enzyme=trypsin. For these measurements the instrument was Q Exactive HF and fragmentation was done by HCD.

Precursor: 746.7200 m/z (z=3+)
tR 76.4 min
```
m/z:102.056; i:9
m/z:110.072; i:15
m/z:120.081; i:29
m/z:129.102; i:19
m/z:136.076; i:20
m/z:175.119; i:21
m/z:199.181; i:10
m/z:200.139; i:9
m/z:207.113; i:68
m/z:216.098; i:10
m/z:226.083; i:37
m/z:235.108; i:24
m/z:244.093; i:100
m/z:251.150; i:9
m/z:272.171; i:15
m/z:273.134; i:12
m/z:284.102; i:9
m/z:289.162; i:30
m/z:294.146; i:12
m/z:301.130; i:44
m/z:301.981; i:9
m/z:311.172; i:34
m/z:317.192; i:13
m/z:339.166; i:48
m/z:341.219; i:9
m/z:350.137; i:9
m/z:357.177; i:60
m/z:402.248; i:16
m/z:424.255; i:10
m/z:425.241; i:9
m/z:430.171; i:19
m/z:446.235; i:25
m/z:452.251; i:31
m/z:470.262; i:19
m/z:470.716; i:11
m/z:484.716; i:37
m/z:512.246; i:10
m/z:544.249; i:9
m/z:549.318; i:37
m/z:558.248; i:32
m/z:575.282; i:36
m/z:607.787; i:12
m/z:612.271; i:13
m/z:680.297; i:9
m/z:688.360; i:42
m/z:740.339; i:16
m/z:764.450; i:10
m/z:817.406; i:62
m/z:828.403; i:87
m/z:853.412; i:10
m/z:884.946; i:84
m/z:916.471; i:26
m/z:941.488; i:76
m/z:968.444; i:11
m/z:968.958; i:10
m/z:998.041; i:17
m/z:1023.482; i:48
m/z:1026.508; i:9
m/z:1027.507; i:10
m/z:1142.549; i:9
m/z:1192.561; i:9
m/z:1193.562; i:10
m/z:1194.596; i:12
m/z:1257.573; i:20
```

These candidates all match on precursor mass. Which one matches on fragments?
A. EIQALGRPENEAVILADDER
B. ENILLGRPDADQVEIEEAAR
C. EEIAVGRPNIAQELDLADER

B, sequence ENILLGRPDADQVEIEEAAR. A count of matched b and y ions gives 1 for A, 13 for B and 1 for C.

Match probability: 99%
Fragment matches: 175.12 is y1 | 317.19 is y3 | 446.24 is y4 | 575.28 is y5 | 688.36 is y6 | 817.41 is y7 | 916.47 is y8 | 828.40 is y15++ | 884.95 is y16++ | 941.49 is y17++ | 244.09 is b2 | 357.18 is b3 | 470.26 is b4 | 558.25 is y5-NH3 | 1027.51 is y9-NH3 | 226.08 is b2-H2O | 339.17 is b3-H2O | 452.25 is b4-H2O | 102.06 is a1 | 216.10 is a2 | 341.22 is internal-NIL